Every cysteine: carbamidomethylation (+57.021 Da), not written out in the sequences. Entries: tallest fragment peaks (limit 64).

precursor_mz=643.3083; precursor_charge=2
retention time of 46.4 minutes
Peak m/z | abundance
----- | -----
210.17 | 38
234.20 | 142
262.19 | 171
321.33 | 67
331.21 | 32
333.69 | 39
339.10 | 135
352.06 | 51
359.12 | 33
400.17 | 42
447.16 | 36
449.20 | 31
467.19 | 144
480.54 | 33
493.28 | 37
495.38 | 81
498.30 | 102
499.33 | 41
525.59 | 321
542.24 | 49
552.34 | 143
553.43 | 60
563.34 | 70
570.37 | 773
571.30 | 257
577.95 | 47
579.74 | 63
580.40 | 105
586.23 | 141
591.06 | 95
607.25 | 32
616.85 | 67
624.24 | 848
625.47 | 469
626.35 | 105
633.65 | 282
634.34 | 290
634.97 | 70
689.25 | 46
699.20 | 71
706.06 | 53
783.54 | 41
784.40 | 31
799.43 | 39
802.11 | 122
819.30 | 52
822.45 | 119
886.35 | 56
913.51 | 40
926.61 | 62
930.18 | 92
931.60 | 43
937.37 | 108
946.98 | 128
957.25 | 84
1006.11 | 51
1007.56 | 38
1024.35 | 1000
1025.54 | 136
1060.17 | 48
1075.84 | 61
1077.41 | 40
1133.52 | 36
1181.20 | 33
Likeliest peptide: NFSDNQLQEGK[Label:13C(6)]
ID confidence: 99%
Chemical formula: C47[13C]6H82N16O21
Share of listed intensity explained: 36%
Source protein: Transgelin-2 (Tagln2, Q9WVA4)
Protein positions: 161-171
Organism: Mus musculus
Measured neutral mass: 1284.602 Da
Annotation: y2 (210.17), a2 (234.20), b2 (262.19), b3-H2O (331.21), y3 (339.10), b4-NH3 (447.16), y4-H2O (449.20), y4 (467.19), y5-NH3 (563.34), y5 (580.40), y10^2 (586.23), parent-H2O^2 (634.34), b6-NH3 (689.25), b6 (706.06), b7 (819.30), y7 (822.45), b8-NH3 (930.18), y8 (937.37), y9 (1024.35), y9 iso1 (1025.54), b10 (1133.52)

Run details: The analysed material came from Mus musculus. Proteolysis: trypsin. MS used: LTQ Orbitrap. MS2 resolution: low (0.5 m/z tolerance).